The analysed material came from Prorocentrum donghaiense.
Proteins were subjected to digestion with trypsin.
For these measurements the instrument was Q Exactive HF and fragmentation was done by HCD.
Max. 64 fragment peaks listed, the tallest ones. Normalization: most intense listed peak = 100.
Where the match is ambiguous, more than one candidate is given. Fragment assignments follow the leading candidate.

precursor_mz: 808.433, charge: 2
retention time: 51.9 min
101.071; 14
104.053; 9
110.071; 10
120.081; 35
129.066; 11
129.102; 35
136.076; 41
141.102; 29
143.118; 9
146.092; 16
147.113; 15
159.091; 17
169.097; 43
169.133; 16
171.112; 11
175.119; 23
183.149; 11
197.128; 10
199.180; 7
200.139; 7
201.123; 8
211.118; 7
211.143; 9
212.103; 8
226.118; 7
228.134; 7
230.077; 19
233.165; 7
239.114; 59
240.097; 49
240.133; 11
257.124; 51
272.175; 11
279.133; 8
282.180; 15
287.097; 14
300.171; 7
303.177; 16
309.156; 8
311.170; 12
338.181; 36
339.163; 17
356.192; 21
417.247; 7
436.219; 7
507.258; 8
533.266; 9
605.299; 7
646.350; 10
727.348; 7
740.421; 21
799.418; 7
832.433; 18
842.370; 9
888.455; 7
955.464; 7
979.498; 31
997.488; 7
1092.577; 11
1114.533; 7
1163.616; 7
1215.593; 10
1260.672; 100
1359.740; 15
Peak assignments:
* 175.119 = y1
* 303.177 = y2
* 533.266 = y4
* 646.350 = y5
* 832.433 = y6
* 979.498 = y7
* 1092.577 = y8
* 1163.616 = y9
* 1260.672 = y10
* 1359.740 = y11
* 257.124 = b2
* 356.192 = b3
* 239.114 = b2-H2O
* 240.097 = b2-NH3
* 338.181 = b3-H2O
* 339.163 = b3-NH3
* 436.219 = b4-NH3
* 507.258 = b5-NH3
* 101.071 = a1
* 141.102 = int. PA-CO
* 169.097 = int. PA
* 169.133 = int. VP-CO
* 197.128 = int. VP
* 200.139 = int. QV-CO
* 201.123 = int. LS
* 228.134 = int. QV
* 272.175 = int. WL-CO
* 282.180 = int. PAI
* 300.171 = int. WL
* 120.081 = imm. F
* 159.091 = imm. W
Proposed peptide: QQVPAIFWLSE[Methyl]QR 85%
Mods: methylation on E11
Formula: C75H114N20O20
Explained intensity: 65%
Bond coverage: 10 of 12
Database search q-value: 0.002
Protein match: EF-hand domain-containing protein (PCOR1329_LOCUS35103, A0ABN9T379)
Residues: 620-632
Precursor neutral mass: 1614.851 Da
Order not fixed by the main ion series: S10-E11